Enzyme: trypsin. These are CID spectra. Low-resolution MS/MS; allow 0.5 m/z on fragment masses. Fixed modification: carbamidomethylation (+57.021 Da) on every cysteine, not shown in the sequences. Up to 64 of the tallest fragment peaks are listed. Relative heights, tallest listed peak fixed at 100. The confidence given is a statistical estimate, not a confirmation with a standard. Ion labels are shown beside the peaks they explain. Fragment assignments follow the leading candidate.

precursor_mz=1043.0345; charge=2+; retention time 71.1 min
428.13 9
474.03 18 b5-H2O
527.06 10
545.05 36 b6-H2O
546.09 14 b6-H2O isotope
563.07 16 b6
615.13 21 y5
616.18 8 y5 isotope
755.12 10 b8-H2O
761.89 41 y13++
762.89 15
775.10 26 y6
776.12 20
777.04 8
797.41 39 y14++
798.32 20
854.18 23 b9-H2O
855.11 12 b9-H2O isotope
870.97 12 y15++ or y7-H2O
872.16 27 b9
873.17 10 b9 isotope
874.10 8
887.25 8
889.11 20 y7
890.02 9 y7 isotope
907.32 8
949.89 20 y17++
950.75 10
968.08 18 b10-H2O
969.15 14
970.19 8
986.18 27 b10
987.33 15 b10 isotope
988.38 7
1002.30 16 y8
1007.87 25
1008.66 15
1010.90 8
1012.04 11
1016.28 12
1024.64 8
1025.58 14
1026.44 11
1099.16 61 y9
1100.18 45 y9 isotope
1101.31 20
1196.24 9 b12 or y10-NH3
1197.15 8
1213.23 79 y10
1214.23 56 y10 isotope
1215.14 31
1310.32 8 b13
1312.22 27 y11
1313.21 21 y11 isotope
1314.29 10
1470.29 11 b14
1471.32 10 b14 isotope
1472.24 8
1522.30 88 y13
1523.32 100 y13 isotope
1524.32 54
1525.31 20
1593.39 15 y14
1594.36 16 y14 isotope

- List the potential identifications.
    SVSAFAPIVNPINCPWGQK (prob. 0.99)

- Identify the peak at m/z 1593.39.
  m/z 1593.39 is y14: the last 14 residues (APIVNPINCPWGQK), charge 1+.

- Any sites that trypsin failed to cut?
  The peptide contains none.